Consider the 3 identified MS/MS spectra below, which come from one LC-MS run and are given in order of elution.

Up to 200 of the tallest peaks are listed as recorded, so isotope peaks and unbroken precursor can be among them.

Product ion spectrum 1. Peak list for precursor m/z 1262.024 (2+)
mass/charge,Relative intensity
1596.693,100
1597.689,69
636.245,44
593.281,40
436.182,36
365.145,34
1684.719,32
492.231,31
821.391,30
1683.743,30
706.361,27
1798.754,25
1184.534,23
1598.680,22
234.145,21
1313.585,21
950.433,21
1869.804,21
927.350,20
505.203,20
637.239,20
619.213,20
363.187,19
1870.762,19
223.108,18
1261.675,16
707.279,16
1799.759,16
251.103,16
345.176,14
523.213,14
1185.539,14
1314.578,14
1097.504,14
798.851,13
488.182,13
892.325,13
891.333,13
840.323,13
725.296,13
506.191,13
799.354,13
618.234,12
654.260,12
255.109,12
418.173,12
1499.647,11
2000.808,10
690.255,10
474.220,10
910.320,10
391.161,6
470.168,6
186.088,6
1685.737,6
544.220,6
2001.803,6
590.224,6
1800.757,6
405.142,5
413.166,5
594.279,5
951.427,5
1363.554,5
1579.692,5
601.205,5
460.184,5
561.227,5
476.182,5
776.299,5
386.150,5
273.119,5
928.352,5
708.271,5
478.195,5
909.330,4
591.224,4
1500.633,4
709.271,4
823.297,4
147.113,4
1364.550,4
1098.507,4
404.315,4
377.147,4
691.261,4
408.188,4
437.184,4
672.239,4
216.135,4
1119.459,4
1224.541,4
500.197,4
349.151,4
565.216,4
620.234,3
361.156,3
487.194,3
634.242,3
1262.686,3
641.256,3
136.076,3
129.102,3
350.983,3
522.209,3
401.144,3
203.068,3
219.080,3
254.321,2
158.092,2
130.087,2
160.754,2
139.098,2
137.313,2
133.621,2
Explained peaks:
  147.113 y1 +K
  234.145 y2 +S
  363.187 y3 +E
  492.231 y4 +E
  593.281 y5 +T
  706.361 y6 +L
  821.391 y7 +D
  950.433 y8 +E
  1097.504 y9 +F
  1184.534 y10 +S
  1313.585 y11 +E
  1499.647 y13 +GE
  1596.693 y14 +P
  798.851 y14++
  1683.743 y15 +S
  1798.754 y16 +D
  1869.804 y17 +A
  2000.808 y18 +M
  251.103 b2 +SY
  365.145 b3 +N
  436.182 b4 +A
  523.213 b5 +S
  654.260 b6 +M
  725.296 b7 +A
  840.323 b8 +D
  927.350 b9 +S
  129.102 y1-H2O
  130.087 y1-NH3
  216.135 y2-H2O
  345.176 y3-H2O
  474.220 y4-H2O
  1579.692 y14-NH3
  418.173 b4-H2O
  505.203 b5-H2O
  506.191 b5-NH3
  636.245 b6-H2O
  637.239 b6-NH3
  707.279 b7-H2O
  708.271 b7-NH3
  823.297 b8-NH3
  909.330 b9-H2O
  910.320 b9-NH3
  223.108 a2
  408.188 a4
  158.092 internal NA-CO
  186.088 internal NA
  203.068 internal DS
  219.080 internal SM
  255.109 internal NAS-H2O
  273.119 internal NAS
  349.151 internal YNA
  361.156 internal ASMA
  405.142 internal SMAD
  413.166 internal PGEE
  500.197 internal PGEES
  136.076 immonium Y
  437.184 b4 M+1
  594.279 y5 M+1
  799.354 y14++ M+1
  928.352 b9 M+1
  1098.507 y9 M+1
  1185.539 y10 M+1
  1314.578 y11 M+1
  1597.689 y14 M+1
  1598.680 y14 M+2
  1799.759 y16 M+1
  1800.757 y16 M+2
  2001.803 y18 M+1
Possible sequences:
* SYNASMADSPGEESFEDLTEESK: very strong
Formula: C104H155N25O46S | Intensity explained: 78% | Backbone bonds with an ion: 20 of 22 | Measured neutral mass: 2522.033 Da

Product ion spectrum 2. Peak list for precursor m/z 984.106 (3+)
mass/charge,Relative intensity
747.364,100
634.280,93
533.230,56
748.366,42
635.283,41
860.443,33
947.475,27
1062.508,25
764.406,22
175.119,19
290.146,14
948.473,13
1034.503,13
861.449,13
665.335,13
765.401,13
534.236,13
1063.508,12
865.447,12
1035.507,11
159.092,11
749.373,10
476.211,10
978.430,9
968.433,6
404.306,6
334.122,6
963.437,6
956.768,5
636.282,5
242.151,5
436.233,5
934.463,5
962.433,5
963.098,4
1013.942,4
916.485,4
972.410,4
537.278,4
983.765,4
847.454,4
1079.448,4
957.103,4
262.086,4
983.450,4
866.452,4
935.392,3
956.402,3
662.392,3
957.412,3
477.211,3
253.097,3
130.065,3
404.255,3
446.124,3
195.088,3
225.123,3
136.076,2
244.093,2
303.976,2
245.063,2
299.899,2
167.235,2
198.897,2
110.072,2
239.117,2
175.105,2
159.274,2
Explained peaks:
  175.119 y1 +R
  290.146 y2 +D
  476.211 y4 +GE
  533.230 y5 +G
  634.280 y6 +T
  747.364 y7 +I
  860.443 y8 +I
  947.475 y9 +S
  1034.503 y10 +S
  978.430 parent-NH3+++
  195.088 internal GH
  244.093 internal NE
  262.086 internal TC[Carbamidomethyl]
  110.072 immonium H
  159.092 immonium W
  477.211 y4 M+1
  534.236 y5 M+1
  635.283 y6 M+1
  636.282 y6 M+2
  748.366 y7 M+1
  749.373 y7 M+2
  861.449 y8 M+1
  948.473 y9 M+1
  1035.507 y10 M+1
Possible sequences:
* [Carbamyl]-QGHTGAVTC[Carbamidomethyl]IWMNEQC[Carbamidomethyl]SSIITGGEDR: strong
Formula: C119H188N38O44S3 | Intensity explained: 70% | Backbone bonds with an ion: 9 of 25 | Measured neutral mass: 2949.296 Da

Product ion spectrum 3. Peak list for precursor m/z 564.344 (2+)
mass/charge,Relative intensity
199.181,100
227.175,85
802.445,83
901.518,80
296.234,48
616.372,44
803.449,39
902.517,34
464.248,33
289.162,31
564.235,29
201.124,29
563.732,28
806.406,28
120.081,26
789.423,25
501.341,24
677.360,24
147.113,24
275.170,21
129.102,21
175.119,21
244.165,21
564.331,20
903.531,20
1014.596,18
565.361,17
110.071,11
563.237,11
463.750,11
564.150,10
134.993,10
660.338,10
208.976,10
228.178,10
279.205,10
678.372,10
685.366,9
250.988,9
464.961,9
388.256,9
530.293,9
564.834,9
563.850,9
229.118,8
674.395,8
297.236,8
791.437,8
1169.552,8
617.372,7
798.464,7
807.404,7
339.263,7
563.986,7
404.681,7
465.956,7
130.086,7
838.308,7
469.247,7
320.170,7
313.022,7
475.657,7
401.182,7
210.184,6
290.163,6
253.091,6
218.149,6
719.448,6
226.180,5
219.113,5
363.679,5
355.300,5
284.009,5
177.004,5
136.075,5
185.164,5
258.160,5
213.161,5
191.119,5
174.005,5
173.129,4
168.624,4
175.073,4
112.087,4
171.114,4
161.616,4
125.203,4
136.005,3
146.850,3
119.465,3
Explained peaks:
  147.113 y1 +K
  218.149 y2 +A
  275.170 y3 +G
  388.256 y4 +L
  501.341 y5 +L
  616.372 y6 +D
  802.445 y7 +W
  901.518 y8 +V
  1014.596 y9 +L
  227.175 b2 +LL
  129.102 y1-H2O
  130.086 y1-NH3
  201.124 y2-NH3
  199.181 a2
  185.164 internal LV-CO
  213.161 internal LV
  229.118 internal DL
  401.182 internal VWD
  228.178 b2 M+1
  617.372 y6 M+1
  803.449 y7 M+1
  902.517 y8 M+1
Possible sequences:
* LLVWDLLGAK: very strong
Formula: C55H90N12O13 | Intensity explained: 47% | Backbone bonds with an ion: 9 of 9 | Measured neutral mass: 1126.673 Da
Looks chimeric with: VAM[Oxidation]LTQILEFGQTPK [z=3] - b2 171.114, y2 244.165, y5 530.293, b6 660.338, y6 677.360, y7 806.406

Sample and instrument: organism=Homo sapiens. Frag. method: HCD.